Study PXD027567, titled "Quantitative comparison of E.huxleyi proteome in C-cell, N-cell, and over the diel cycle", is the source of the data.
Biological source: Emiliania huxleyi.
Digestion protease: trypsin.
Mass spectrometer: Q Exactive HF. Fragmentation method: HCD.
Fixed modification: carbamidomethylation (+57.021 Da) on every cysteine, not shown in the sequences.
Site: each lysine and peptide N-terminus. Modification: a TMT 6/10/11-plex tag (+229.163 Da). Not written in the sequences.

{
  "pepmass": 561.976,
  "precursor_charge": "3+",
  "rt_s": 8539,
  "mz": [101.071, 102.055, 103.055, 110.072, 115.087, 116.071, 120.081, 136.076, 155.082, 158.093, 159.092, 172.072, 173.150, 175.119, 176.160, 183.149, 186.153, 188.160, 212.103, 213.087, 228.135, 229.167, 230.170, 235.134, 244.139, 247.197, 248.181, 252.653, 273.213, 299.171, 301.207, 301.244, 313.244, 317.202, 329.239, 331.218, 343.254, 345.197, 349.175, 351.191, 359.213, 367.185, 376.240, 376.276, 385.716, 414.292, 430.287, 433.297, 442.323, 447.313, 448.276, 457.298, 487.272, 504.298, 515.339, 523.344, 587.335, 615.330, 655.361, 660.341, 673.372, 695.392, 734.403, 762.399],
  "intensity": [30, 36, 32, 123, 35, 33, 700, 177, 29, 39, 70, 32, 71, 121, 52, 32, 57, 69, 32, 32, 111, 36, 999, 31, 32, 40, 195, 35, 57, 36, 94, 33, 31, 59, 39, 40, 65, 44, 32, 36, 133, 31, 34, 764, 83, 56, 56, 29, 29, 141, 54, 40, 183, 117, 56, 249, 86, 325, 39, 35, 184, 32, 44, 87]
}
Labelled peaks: y1 +K at 376.276, y2 +F at 523.344, y4 +GD at 695.392, b1 +E at 359.213, b2 +Q at 487.272, b3 +Q at 615.330, b4 +F at 762.399, a1 at 331.218, a3 at 587.335, a4 at 734.403, immonium Q at 101.071, immonium E at 102.055, immonium F at 120.081, cleaved tag at 230.170
Call: EQQFLNGDFK (secure)
Calculated mass: 1682.9034 Da
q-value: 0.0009
Neutral mass: 1682.906 Da
Order taken from the database: L5-N6, G7-D8